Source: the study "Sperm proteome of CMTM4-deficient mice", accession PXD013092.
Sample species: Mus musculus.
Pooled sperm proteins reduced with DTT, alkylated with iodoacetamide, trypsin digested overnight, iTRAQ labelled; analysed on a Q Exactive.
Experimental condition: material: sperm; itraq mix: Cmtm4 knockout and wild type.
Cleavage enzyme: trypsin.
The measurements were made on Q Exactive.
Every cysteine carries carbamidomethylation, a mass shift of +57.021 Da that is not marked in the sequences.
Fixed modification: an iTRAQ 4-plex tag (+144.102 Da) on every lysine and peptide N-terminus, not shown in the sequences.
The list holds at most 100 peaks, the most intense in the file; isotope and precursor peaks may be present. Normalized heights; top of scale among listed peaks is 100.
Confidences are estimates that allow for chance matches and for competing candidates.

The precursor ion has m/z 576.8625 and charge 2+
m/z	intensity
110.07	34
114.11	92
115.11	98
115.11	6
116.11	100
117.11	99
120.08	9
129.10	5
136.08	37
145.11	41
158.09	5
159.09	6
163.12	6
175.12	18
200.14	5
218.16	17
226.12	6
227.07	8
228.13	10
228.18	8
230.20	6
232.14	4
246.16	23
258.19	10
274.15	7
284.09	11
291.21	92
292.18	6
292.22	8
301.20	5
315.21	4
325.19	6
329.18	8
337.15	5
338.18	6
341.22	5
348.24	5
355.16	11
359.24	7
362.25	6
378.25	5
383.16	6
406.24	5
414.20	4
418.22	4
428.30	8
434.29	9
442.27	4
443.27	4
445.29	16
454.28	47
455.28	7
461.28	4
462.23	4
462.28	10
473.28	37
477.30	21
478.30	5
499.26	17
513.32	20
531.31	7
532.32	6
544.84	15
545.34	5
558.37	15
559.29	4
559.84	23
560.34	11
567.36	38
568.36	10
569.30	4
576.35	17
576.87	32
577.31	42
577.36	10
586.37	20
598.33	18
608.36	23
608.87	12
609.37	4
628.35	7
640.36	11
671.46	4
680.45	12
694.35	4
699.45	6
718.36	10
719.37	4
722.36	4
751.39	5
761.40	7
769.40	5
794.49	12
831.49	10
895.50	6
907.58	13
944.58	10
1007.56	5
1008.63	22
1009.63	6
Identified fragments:
291.21: y1+
454.28: y2+
567.36: y3+
680.45: y4+
794.49: y5+
907.58: y6+
246.16: b1+
359.24: b2+
473.28: b3+
586.37: b4+
699.45: b5+
218.16: a1+
445.29: a3+
558.37: a4+
671.46: a5+
576.87: precursor++
341.22: int(LNI)
136.08: Imm-Y
145.11: intact tag
114.11: reporter
115.11: reporter
115.11: reporter
116.11: reporter
117.11: reporter
292.22: y1+ isotope
455.28: y2+ isotope
568.36: y3+ isotope
Top candidate: TLNILYK - 0.99
PTMs: only the fixed ones | Mass error: -4.6 ppm | Share of listed intensity explained: 57% | Bond coverage: 6 of 6 | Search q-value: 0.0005